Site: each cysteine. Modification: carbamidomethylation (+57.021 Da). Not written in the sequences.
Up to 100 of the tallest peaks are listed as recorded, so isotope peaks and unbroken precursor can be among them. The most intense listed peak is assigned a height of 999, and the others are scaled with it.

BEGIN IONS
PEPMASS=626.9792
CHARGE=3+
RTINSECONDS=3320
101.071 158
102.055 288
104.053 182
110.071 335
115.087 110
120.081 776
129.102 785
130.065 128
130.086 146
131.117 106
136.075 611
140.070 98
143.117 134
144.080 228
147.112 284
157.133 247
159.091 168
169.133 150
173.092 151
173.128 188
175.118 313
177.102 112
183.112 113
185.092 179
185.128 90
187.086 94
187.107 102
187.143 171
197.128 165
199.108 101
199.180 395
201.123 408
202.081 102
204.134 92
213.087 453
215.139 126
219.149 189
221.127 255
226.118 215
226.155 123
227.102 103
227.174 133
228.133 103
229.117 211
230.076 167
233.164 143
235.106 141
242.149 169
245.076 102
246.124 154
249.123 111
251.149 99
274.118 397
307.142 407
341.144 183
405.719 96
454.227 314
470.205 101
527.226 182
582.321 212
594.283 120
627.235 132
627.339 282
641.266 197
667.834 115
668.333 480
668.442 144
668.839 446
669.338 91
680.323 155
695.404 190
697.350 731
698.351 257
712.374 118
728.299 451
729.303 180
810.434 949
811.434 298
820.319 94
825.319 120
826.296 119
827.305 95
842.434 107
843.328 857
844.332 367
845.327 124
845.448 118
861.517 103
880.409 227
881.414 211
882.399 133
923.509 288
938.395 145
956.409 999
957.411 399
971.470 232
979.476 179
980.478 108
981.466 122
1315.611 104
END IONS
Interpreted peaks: 147.112 (y1 +K), 307.142 (y2 +C), 470.205 (y3 +Y), 527.226 (y4 +G), 641.266 (y5 +N), 728.299 (y6 +S), 843.328 (y7 +D), 956.409 (y8 +L), 229.117 (b2 +DL), 697.350 (b6), 810.434 (b7 +L), 405.719 (b7(2+)), 923.509 (b8 +L), 129.102 (y1-H2O), 130.086 (y1-NH3), 825.319 (y7-H2O), 826.296 (y7-NH3), 938.395 (y8-H2O), 680.323 (b6-NH3), 201.123 (a2), 341.144 (internal PEN), 454.227 (internal PENL), 102.055 (E immonium), 136.075 (Y immonium), 698.351 (b6+i), 729.303 (y6+i), 811.434 (b7+i), 827.305 (y7-NH3+i), 844.332 (y7+i), 957.411 (y8+i)
Interpretation: DLKPENLLLDSNGYCK
Posterior probability: 99%
Molecular formula: C81H131N21O28S; Backbone bonds with an ion: 11 of 15; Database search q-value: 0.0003; Protein: cGMP-dependent protein kinase (LOC116289897, A0A6P8HC44); Measured neutral mass: 1877.916 Da

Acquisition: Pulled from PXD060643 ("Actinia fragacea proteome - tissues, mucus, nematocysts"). organism=Actinia fragacea. Protein digestion was performed with trypsin. Instrument = Q Exactive HF.